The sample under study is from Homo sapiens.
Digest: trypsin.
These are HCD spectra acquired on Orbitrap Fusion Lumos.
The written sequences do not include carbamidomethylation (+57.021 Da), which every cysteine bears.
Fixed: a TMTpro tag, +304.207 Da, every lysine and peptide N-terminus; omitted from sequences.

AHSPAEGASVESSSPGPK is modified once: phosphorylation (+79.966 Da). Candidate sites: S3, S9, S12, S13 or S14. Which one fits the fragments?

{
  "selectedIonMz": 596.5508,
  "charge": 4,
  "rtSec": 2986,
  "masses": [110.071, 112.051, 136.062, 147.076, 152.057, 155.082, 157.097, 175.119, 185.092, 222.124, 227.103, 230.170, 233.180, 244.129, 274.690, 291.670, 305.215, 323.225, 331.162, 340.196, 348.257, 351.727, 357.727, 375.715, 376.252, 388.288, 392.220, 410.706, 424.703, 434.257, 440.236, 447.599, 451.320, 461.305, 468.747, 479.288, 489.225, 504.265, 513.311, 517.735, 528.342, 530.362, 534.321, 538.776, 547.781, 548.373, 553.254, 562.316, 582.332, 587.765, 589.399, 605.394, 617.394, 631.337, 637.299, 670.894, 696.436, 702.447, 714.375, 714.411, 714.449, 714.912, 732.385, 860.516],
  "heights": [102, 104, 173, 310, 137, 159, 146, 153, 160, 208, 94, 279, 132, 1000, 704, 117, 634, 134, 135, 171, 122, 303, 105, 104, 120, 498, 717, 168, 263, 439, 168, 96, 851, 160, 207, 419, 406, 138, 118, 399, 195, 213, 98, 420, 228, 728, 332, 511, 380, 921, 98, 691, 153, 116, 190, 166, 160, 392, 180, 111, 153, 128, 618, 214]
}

The modification must be on S3, not on S9, to fit b6²⁺ at 489.225, b7²⁺ at 517.735 and b8²⁺ at 553.254. Placement on S3 fits b6²⁺ at 489.225, b7²⁺ at 517.735 and b8²⁺ at 553.254; placement on S12 does not. Putting the modification on S3 matches b6²⁺ at 489.225, b7²⁺ at 517.735 and b8²⁺ at 553.254; putting it on S13 does not. The site turns out to be S3: AHS[Phospho]PAEGASVESSSPGPK.

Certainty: 99%
Explained peaks:
  110.071 immonium H
  155.082 internal-PG
  157.097 internal-SP-CO
  185.092 internal-SP
  274.690 y2²⁺
  291.670 b3-H3PO4²⁺
  305.215 tag ion
  340.196 b4-H3PO4²⁺
  348.257 a1
  351.727 y4²⁺
  375.715 b5-H3PO4²⁺
  376.252 b1
  424.703 b5²⁺
  440.236 b6-H3PO4²⁺
  451.320 y1
  468.747 b7-H3PO4²⁺
  489.225 b6²⁺
  504.265 b8-H3PO4²⁺
  513.311 b2
  517.735 b7²⁺
  530.362 y2-H2O
  547.781 b9-H3PO4²⁺
  548.373 y2
  553.254 b8²⁺
  582.332 b3-H3PO4
  587.765 b9-H2O²⁺
  605.394 y3
  631.337 y10-NH3²⁺
  637.299 b10-H2O²⁺
  702.447 y4